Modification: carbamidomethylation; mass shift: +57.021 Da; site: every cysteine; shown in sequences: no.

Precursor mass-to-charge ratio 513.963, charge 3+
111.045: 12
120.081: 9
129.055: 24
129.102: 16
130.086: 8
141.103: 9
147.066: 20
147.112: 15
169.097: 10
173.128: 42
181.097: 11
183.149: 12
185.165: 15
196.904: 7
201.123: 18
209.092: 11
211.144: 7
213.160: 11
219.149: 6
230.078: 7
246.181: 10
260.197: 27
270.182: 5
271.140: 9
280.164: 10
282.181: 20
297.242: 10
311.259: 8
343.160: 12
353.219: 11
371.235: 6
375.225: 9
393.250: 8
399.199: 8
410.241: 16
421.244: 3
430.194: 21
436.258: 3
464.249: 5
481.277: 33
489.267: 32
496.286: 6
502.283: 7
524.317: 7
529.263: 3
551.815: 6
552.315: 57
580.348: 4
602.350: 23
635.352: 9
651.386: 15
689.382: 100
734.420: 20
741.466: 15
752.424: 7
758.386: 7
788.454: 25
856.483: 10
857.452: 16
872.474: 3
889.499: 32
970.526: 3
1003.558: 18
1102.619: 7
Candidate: APIAQAVTVSLNDLK
Confidence in the match: very strong, 99%
Alternative assignments: none close
Calculated mass: 1538.8668 Da
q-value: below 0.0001
Source protein: Clavaminate synthase-like protein (SMACR_05800, A0A8S8ZLS0)
Organism: Sordaria macrospora
Fragment assignments:
ion	m/z
y1	147.11
y2	260.20
y3	375.23
y4	489.27
y5	602.35
y6	689.38
y7	788.45
y8	889.50
b2	169.10
b3	282.18
b4	353.22
b5	481.28
b6	552.32
b7	651.39
b8	752.42
y1-H2O	129.10
y1-NH3	130.09
y8-NH3	872.47
b5-NH3	464.25
b8-H2O	734.42
a2	141.10
a6	524.32
VT-CO internal	173.13
PI-CO internal	183.15
VT internal	201.12
PI internal	211.14
ND internal	230.08
AQA internal	271.14
LND internal	343.16
PIAQ internal	410.24
SLND internal	430.19
PIAQAV internal	580.35

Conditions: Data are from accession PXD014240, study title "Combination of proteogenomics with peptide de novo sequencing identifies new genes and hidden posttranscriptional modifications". This one is from Sordaria macrospora. Recorded for this sample: strain: R19027 (wild type); genotype: wild type; genome: PRJNA391581; material: mycelium; time: 7 days; medium: BMM liquid medium; method: trypsin digestion, pH 8. Digestion protease: trypsin.